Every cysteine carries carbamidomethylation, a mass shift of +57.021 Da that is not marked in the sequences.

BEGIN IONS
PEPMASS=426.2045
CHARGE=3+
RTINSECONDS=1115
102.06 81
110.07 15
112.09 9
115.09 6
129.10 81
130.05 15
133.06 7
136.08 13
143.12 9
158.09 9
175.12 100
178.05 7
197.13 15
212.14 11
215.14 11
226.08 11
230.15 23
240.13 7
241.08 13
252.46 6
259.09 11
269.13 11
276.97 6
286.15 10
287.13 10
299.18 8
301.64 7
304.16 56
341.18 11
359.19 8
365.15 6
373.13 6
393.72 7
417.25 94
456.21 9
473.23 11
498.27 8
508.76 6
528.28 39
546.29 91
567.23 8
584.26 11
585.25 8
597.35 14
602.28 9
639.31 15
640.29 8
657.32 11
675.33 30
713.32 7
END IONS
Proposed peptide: TKENEEELER
How sure: 98%
Next best: none
Mass error: -2.0 ppm
Share of listed intensity explained: 68%
Bond coverage: 8 of 9
Observed mass: 1275.592 Da
Order taken from the database: T1-K2
Peak annotations: 102.06 [immonium E], 112.09 [immonium R-NH3], 158.09 [y1-NH3+], 175.12 [y1+], 212.14 [b2-H2O+], 230.15 [b2+], 241.08 [int(EE-H2O)], 259.09 [int(EE)], 286.15 [y2-H2O+], 287.13 [y2-NH3+], 301.64 [b5++], 304.16 [y2+], 341.18 [b3-H2O+], 359.19 [b3+], 417.25 [y3+], 456.21 [b4-NH3+], 473.23 [b4+], 528.28 [y4-H2O+], 546.29 [y4+], 584.26 [b5-H2O+], 585.25 [b5-NH3+], 602.28 [b5+], 657.32 [y5-H2O+], 675.33 [y5+]

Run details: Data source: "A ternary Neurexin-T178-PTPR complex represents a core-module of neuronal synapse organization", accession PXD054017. Species in the dataset: Mus musculus and Rattus norvegicus. Digested with trypsin.